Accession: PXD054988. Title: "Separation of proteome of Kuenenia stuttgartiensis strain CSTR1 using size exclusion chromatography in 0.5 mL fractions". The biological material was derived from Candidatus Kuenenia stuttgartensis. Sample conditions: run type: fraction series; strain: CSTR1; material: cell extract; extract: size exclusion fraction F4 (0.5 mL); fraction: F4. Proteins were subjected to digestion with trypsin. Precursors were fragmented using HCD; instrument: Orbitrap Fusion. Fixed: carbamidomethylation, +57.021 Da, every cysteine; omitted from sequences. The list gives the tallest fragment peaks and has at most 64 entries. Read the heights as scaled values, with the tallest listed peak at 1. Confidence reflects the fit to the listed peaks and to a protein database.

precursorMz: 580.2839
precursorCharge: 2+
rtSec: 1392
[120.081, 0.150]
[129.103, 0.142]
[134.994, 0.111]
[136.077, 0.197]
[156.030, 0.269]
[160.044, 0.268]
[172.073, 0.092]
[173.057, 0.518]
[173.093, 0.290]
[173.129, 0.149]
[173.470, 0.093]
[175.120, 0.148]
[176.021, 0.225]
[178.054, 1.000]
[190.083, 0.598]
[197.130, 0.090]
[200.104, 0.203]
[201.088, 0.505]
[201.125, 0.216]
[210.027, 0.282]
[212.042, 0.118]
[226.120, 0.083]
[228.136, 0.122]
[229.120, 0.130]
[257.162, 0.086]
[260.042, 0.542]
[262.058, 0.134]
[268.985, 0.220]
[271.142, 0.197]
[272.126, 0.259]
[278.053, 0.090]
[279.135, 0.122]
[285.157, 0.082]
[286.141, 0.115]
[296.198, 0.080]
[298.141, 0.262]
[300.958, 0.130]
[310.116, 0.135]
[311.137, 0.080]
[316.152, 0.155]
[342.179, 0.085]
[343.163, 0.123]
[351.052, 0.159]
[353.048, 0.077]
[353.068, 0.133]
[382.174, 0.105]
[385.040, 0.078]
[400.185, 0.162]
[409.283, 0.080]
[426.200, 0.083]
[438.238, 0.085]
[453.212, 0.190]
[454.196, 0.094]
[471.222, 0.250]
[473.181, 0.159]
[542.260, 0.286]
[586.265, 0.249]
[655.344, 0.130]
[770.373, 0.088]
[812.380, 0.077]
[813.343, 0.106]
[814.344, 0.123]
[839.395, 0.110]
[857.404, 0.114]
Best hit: AEAQAALDSLNG
Reliability: 99%
Next best: none in contention
Modifications: none; Formula: C47H78N14O20; Theoretical neutral mass: 1158.5517 Da; Share of listed intensity explained: 40%; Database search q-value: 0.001; Taxon: Kuenenia stuttgartiensis; Neutral mass: 1158.553 Da; Peptide ends: one end was not made by the enzyme; Order taken from the database: A1-E2, N11-G12
Ion assignments: y2 (190.083), y2-NH3 (173.057), b2 (201.088), a2 (173.093), b6 (542.260), int LDS-H2O (298.141), b3 (272.126), b5 (471.222), int AQA (271.142), b5-H2O (453.212), b4 (400.185), int LDS (316.152), b7 (655.344), y3-NH3 (286.141), b9 (857.404), b9-H2O (839.395), b4-H2O (382.174), b5-NH3 (454.196), y2-H2O (172.073), b8 (770.373), int AQAA (342.179), y3-H2O (285.157)